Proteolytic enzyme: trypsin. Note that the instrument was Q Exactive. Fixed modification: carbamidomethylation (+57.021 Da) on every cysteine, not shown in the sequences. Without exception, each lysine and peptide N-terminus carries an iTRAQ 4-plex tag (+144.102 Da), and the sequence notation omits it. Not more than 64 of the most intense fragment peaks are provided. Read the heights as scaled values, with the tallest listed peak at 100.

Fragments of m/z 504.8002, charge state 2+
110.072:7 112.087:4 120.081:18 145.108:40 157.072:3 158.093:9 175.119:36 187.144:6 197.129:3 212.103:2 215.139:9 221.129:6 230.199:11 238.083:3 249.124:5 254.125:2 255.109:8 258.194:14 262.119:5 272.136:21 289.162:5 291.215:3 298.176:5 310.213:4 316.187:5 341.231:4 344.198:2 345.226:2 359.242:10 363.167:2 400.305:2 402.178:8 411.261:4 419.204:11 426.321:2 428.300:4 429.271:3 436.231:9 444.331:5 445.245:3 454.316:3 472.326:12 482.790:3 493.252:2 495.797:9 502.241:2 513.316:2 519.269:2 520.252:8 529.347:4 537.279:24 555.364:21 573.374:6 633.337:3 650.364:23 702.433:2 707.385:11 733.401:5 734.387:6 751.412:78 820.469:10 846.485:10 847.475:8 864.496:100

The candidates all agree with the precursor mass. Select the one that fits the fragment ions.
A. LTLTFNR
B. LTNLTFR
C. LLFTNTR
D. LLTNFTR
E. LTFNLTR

Choice A, LTLTFNR. A count of matched b and y ions gives 10 for A, 5 for B, 3 for C, 5 for D and 5 for E.

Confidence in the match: near certain
Marked peaks: y1 +R 175.119, y2 +N 289.162, y3 +F 436.231, y4 +T 537.279, y5 +L 650.364, y6 +T 751.412, b1 +L 258.194, b2 +T 359.242, b3 +L 472.326, b4 +T 573.374, y1-NH3 158.093, y2-NH3 272.136, y3-NH3 419.204, y4-H2O 519.269, y4-NH3 520.252, y5-NH3 633.337, y6-H2O 733.401, y6-NH3 734.387, b2-H2O 341.231, b3-H2O 454.316, b4-H2O 555.364, b5-H2O 702.433, a1 230.199, a3 444.331, precursor-H2O 2+ 495.797, internal-TL-CO 187.144, internal-TL-H2O 197.129, internal-TL 215.139, internal-TF-CO 221.129, internal-TF 249.124, internal-FN 262.119, internal-TLT-H2O 298.176, internal-TLT 316.187, internal-TFN 363.167, imm. R-NH3 112.087, imm. F 120.081, whole tag 145.108